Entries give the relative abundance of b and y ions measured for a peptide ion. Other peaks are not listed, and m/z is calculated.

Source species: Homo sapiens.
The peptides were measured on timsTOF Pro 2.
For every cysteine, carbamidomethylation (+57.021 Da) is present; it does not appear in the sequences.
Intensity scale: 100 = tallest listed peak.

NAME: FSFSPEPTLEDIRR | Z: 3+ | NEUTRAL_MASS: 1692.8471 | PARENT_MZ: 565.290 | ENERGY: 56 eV
#	m/z (Th)	relative abundance [%]	annotation
1	175.119	44	y1
2	222.656	58	y3 2+
3	235.108	53	b2
4	280.169	32	y4 2+
5	382.176	19	b3
6	444.304	50	y3
7	451.756	74	y7 2+
8	469.208	42	b4
9	500.283	100	y8 2+
10	559.331	54	y4
11	564.804	57	y9 2+
12	613.330	63	y10 2+
13	656.846	52	y11 2+
14	688.374	29	y5
15	730.381	33	y12 2+
16	773.897	32	y13 2+
17	801.458	40	y6
18	902.505	18	y7
19	999.558	30	y8
20	1128.601	26	y9
21	1225.654	15	y10

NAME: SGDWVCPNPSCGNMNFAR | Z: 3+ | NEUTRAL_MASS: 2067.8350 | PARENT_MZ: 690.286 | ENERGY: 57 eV
#	m/z (Th)	relative abundance [%]	annotation
1	175.119	12	y1
2	246.156	34	y2
3	260.088	100	b3
4	393.224	36	y3
5	405.190	19	y7 2+
6	446.167	74	b4
7	507.267	69	y4
8	545.235	52	b5
9	577.247	46	y10 2+
10	638.308	59	y5
11	682.795	29	y12 2+
12	705.266	23	b6
13	752.351	24	y6
14	762.811	24	y13 2+
15	802.319	22	b7
16	809.372	76	y7
17	812.345	24	y14 2+
18	916.362	4	b8
19	969.403	83	y8
20	1056.435	59	y9
21	1100.447	16	b10
22	1153.488	58	y10
23	1260.477	17	b11
24	1267.531	16	y11
25	1364.583	26	y12
26	1524.614	6	y13
27	1623.682	14	y14

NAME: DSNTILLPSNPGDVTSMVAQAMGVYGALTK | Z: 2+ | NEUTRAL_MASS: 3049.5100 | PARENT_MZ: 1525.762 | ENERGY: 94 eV
#	m/z (Th)	relative abundance [%]	annotation
1	432.282	53	y4
2	644.325	83	b6
3	652.366	64	y6
4	757.409	95	b7
5	854.462	57	b8
6	939.497	37	y9
7	941.494	28	b9
8	1055.537	53	b10
9	1526.771	100	y15

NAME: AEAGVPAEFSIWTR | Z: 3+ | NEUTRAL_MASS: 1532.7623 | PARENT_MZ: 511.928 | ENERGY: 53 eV
#	m/z (Th)	relative abundance [%]	annotation
1	462.246	100	y3
2	575.330	55	y4
3	662.362	83	y5
4	809.430	65	y6
5	1009.510	43	y8
6	1106.563	38	y9

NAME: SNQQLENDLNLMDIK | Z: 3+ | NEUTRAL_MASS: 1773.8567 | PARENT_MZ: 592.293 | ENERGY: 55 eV
#	m/z (Th)	relative abundance [%]	annotation
1	202.082	41	b2
2	260.197	75	y2
3	330.141	58	b3
4	375.224	39	y3
5	458.199	40	b4
6	506.264	100	y4
7	571.283	38	b5
8	619.348	60	y5
9	733.391	67	y6
10	814.369	42	b7
11	846.475	30	y7
12	929.396	18	b8
13	961.502	31	y8
14	1075.545	40	y9
15	1156.523	14	b10
16	1317.672	8	y11

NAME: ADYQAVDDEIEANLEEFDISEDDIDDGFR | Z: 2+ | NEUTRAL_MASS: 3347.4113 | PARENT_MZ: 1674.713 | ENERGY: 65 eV
#	m/z (Th)	relative abundance [%]	annotation
1	350.135	62	b3
2	494.236	53	y4
3	549.230	85	b5
4	722.347	56	y6
5	837.374	54	y7
6	952.401	53	y8
7	1168.475	12	y10
8	1547.686	100	b14
9	1672.697	15	y14
10	1914.824	47	y16

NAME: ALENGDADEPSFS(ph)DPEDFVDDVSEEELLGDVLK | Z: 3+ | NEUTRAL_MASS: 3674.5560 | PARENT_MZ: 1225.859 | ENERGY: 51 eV
#	m/z (Th)	relative abundance [%]	annotation
1	147.113	58	y1
2	185.128	65	b2
3	359.265	56	y3
4	474.292	40	y4
5	531.314	57	y5
6	644.398	76	y6
7	671.299	59	b7
8	757.482	71	y7
9	786.326	48	b8
10	886.524	34	y8
11	915.369	100	b9
12	1012.422	34	b10
13	1015.567	60	y9
14	1099.454	36	b11
15	1144.610	49	y10
16	1231.642	50	y11
17	1330.710	54	y12
18	1413.521	50	b13
19	1445.737	20	y13
20	1528.547	17	b14
21	1560.764	48	y14
22	1659.832	21	y15
23	1754.643	8	b16
24	1806.901	31	y16
25	1869.670	8	b17
26	1921.928	20	y17

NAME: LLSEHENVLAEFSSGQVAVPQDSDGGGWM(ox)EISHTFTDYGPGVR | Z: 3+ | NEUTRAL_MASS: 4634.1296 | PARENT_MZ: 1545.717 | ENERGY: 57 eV
#	m/z (Th)	relative abundance [%]	annotation
1	485.283	87	y5
2	648.346	72	y6
3	668.818	94	y12 2+
4	709.352	46	b6
5	823.394	31	b7
6	864.421	39	y8
7	871.423	85	b16 2+
8	920.957	90	b17 2+
9	922.463	30	b8
10	1011.489	61	y9
11	1035.547	72	b9
12	1106.584	27	b10
13	1112.537	63	y10
14	1143.000	45	y21 2+
15	1235.627	49	b11
16	1264.543	79	y23 2+
17	1313.069	88	y24 2+
18	1336.628	13	y12
19	1362.603	94	y25 2+
20	1382.695	58	b12
21	1447.656	82	y27 2+
22	1469.727	33	b13
23	1578.755	13	y14
24	1583.712	54	y30 2+
25	1725.790	42	y15
26	1741.839	100	b16
27	1840.908	36	b17
28	1906.879	79	y36 2+

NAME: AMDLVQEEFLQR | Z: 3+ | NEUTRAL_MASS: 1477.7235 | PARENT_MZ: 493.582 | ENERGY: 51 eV
#	m/z (Th)	relative abundance [%]	annotation
1	175.119	45	y1
2	203.085	42	b2
3	303.178	50	y2
4	318.112	68	b3
5	416.262	55	y3
6	431.196	41	b4
7	530.264	29	b5
8	563.330	54	y4
9	658.323	32	b6
10	692.373	83	y5
11	821.415	100	y6
12	949.474	7	y7
13	1048.542	27	y8